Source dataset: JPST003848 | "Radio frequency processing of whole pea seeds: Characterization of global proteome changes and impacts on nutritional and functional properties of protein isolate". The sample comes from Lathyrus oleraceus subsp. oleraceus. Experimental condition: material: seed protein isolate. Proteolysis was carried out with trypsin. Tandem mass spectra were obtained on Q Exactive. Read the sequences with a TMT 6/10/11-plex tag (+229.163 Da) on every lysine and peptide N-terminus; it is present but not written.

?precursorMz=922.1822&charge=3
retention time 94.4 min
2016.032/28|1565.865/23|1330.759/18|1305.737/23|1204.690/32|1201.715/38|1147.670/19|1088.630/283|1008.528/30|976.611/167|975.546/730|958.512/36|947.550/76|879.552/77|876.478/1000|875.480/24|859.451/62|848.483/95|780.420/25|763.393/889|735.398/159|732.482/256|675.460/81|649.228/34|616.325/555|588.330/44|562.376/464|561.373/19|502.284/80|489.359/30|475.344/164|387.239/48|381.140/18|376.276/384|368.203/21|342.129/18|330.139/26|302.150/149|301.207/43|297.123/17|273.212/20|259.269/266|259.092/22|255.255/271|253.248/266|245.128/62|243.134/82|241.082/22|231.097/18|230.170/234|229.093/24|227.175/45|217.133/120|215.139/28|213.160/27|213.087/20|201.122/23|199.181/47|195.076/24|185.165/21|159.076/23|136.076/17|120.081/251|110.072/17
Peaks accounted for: [(120.081, "immonium F"), (159.076, "internal-TG"), (185.165, "internal-LV-28"), (199.181, "internal-IL-28"), (201.122, "internal-IS"), (213.087, "internal-ET-18"), (213.160, "internal-LV"), (215.139, "internal-LE-28"), (217.133, "internal-PF-28"), (227.175, "internal-IL"), (229.093, "internal-NN"), (230.170, "tag ion"), (231.097, "internal-ET"), (241.082, "internal-EE-18"), (243.134, "internal-LE"), (245.128, "internal-PF"), (259.092, "internal-EE"), (273.212, "a1"), (301.207, "b1"), (302.150, "internal-PFG"), (330.139, "internal-TGGN"), (376.276, "y1"), (475.344, "y2"), (502.284, "b3"), (562.376, "y3"), (588.330, "a4"), (616.325, "b4"), (675.460, "y4"), (732.482, "y5"), (735.398, "a5"), (763.393, "b5"), (848.483, "a6"), (859.451, "b6-17"), (876.478, "b6"), (879.552, "y6"), (947.550, "a7"), (958.512, "b7-17"), (975.546, "b7"), (976.611, "y7"), (1088.630, "b8"), (1147.670, "y9"), (1201.715, "b9"), (1204.690, "y10"), (1305.737, "y11"), (1330.759, "b10"), (2016.032, "b17-17")]
Top hit: ASNNFLVILEETGGNPFGISVK (confidence 99%)
Mods: only the fixed ones
Chemical formula: C120[13C]8H204N28[15N]2O37
Matched intensity: 86%
Source protein: Beta-galactosidase (KIW84_071897, A0A9D4VLY0)
Position in protein: 741-762
Protein's organism: Pisum sativum
Neutral mass: 2763.525 Da
Stretches of unproven order: S2-N3, G14-N15